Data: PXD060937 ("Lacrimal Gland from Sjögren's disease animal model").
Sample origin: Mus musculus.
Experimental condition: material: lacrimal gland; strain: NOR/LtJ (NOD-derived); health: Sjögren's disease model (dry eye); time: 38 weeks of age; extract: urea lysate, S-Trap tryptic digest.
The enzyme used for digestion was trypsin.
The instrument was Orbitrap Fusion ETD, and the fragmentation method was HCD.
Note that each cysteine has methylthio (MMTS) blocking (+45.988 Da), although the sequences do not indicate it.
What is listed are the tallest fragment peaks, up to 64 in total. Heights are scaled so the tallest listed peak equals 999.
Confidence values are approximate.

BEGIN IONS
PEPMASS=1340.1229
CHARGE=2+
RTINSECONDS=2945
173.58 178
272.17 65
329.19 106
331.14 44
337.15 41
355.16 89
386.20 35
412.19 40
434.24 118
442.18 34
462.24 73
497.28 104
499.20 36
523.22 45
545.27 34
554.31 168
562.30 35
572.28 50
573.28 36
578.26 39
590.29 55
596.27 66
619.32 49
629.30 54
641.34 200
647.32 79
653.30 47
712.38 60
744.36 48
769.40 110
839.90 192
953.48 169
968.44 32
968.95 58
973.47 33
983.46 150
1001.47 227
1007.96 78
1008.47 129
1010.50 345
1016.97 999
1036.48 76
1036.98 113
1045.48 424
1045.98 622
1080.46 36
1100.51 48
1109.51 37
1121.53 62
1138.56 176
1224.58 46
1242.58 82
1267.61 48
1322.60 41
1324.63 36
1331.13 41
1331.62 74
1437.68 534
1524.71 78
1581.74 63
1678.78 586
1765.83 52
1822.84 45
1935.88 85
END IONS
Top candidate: GFSGLQGPP[+15.9949]GSPGSP[+15.9949]GEQGPSGASGPAGPR
Chance of being right: 90%
Modifications: oxidation on P9 and oxidation on P15; Calculated monoisotopic mass: 2678.2321 Da; Explained intensity: 92%; Cleavages seen: 22 of 29; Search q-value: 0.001; From protein: Collagen alpha-1(I) chain (Col1a1, P11087); Species: Mus musculus; Precursor neutral mass: 2678.231 Da; Order not shown by the fragments: G1-L5, P20-S21, P26-A27, P29-R30
Matched peaks: y(2) at 272.17, y(3) at 329.19, b(4)-H2O at 331.14, internal PP[+15.9949]GS at 355.16, internal SGLQ at 386.20, internal EQGP at 412.19, a(5) at 434.24, b(5) at 462.24, y(5) at 497.28, y(6) at 554.31, a(6) at 562.30, b(6)-H2O at 572.28, b(6) at 590.29, a(7) at 619.32, b(7)-H2O at 629.30, y(7) at 641.34, b(7) at 647.32, y(8) at 712.38, b(8) at 744.36, y(9) at 769.40, y(19)²⁺ at 839.90, y(11) at 953.48, y(22)²⁺ at 968.44, y(22)²⁺ M+1 at 968.95, a(11) at 973.47, b(11)-H2O at 983.46, b(11) at 1001.47, y(23)-H2O²⁺ at 1007.96, y(23)-NH3²⁺ at 1008.47, y(12) at 1010.50, y(23)²⁺ at 1016.97, y(24)-H2O²⁺ at 1036.48, y(24)-H2O²⁺ M+1 at 1036.98, y(24)²⁺ at 1045.48, y(24)²⁺ M+1 at 1045.98, y(25)-H2O²⁺ at 1100.51, y(25)²⁺ at 1109.51, y(13)-NH3 at 1121.53, y(13) at 1138.56, b(14)-H2O at 1224.58, b(14) at 1242.58, y(14) at 1267.61, y(15) at 1324.63, precursor-H2O²⁺ at 1331.13, precursor-NH3²⁺ at 1331.62, y(16) at 1437.68, y(17) at 1524.71, y(18) at 1581.74, y(19) at 1678.78, y(20) at 1765.83, y(21) at 1822.84, y(22) at 1935.88